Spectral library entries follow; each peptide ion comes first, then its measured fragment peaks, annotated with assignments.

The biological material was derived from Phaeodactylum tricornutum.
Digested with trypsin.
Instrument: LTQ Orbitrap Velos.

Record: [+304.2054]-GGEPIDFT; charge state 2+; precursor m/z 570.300
873.459 999 <b6>
561.291 791 <prec-H2O^2>
548.295 495 <b3>
758.432 388 <b5>
326.171 220 <int PID>
267.134 194 <y2>
451.316 175
364.151 149 <y3-H2O>
437.234 131
1020.526 128 <b7>
323.177 101
592.298 98 <y5>
235.108 82 <int DF-CO>
249.124 79 <y2-H2O>
263.103 71 <int DF>
522.354 70
162.114 54
305.210 47 <tag ion>
379.719 44
574.288 43 <y5-H2O>
161.111 41
552.282 40
219.194 37
518.266 36
645.349 35 <b4>
136.076 34
157.097 34
159.103 34
365.722 33
730.440 33 <a5>
473.239 32 <int PIDF>
784.295 31
382.161 30 <y3>
560.791 28
739.332 27
761.351 24
637.257 24
419.250 23 <b2>
158.081 23
387.232 23
425.248 22
564.239 21
175.118 21
417.254 20
163.098 20
544.316 20
849.495 20
162.094 19
160.088 19
362.229 19 <b1>
102.055 18 <y1-H2O>
564.677 18
836.522 18
996.651 18
183.149 18
564.324 17
323.218 17
740.414 17 <b5-H2O>
593.844 16
163.110 16
330.691 15
593.392 15
714.423 15
548.904 15
P(correct): 99%

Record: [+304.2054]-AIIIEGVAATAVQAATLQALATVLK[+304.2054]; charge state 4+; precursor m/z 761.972
564.399 999 <y2>
536.338 580
648.894 564
500.820 559
901.565 458 <b6>
764.515 444 <y4>
451.323 434
613.378 394
835.554 374 <y5>
1000.633 236 <b7>
663.469 234 <y3>
602.415 234 <b3>
451.272 206
948.637 179 <y6>
571.857 177
715.499 171 <b4>
622.382 169
807.486 162
451.788 153
1019.677 146 <y7>
1147.731 140 <y8>
806.981 131
1071.670 124 <b8>
844.543 116 <b5>
707.434 111
226.119 110 <int AAT-H2O>
422.775 104
489.332 103 <b2>
358.254 100
219.195 90
1142.707 76 <b9>
1049.615 72
875.014 62
486.822 61
414.236 58 <int ATLQ>
884.016 57
694.077 56
485.274 55
299.172 55 <int AVQ>
783.437 54
1049.108 51
657.898 50
542.290 50
1361.874 50 <y10>
817.544 49 <y5-H2O>
343.198 48 <int TLQ>
200.103 47 <int QA>
955.528 45
228.134 44 <int VQ>
305.210 44 <tag ion>
684.366 44
376.246 43 <b1>
1260.816 42 <y9>
244.129 40 <int AAT>
221.194 40
467.263 40
1296.774 39 <b11-H2O>
930.627 39 <y6-H2O>
669.396 38
101.071 38 <imm. Q>
242.149 37 <int LQ>
563.396 36
797.972 35
556.307 35
P(correct): 99%